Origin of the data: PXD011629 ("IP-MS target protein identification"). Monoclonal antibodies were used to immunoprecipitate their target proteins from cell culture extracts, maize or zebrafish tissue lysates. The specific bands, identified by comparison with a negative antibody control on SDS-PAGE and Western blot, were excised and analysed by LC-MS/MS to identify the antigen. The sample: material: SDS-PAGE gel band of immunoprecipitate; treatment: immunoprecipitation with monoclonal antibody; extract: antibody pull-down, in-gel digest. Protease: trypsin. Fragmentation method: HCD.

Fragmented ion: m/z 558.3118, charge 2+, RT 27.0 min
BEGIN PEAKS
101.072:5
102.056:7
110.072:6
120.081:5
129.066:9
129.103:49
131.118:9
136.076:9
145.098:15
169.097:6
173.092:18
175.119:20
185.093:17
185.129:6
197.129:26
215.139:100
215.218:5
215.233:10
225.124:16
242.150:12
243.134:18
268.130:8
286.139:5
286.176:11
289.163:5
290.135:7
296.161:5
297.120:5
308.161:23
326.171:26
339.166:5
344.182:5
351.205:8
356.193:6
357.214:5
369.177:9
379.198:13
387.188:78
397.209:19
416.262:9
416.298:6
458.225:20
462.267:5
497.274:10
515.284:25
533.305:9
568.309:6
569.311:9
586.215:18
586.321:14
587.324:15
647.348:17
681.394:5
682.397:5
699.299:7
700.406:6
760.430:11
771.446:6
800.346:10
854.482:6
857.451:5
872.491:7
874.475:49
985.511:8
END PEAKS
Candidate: IQNLNASTVR
Est. probability: 0.99
Next best: none found
Modified residues: none; Elemental formula: C46H82N16O16; Error: -0.4 ppm; Cleavages seen: 6 of 9; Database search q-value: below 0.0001; Source protein: F-box/WD repeat-containing protein 5 (FBXW5, Q969U6); Precursor neutral mass: 1114.609 Da
Peak identities:
* 175.119 = y1
* 462.267 = y4
* 533.305 = y5
* 647.348 = y6
* 760.430 = y7
* 874.475 = y8
* 242.150 = b2
* 356.193 = b3
* 857.451 = y8-NH3
* 985.511 = y9-NH3
* 225.124 = b2-NH3
* 339.166 = b3-NH3
* 101.072 = imm. Q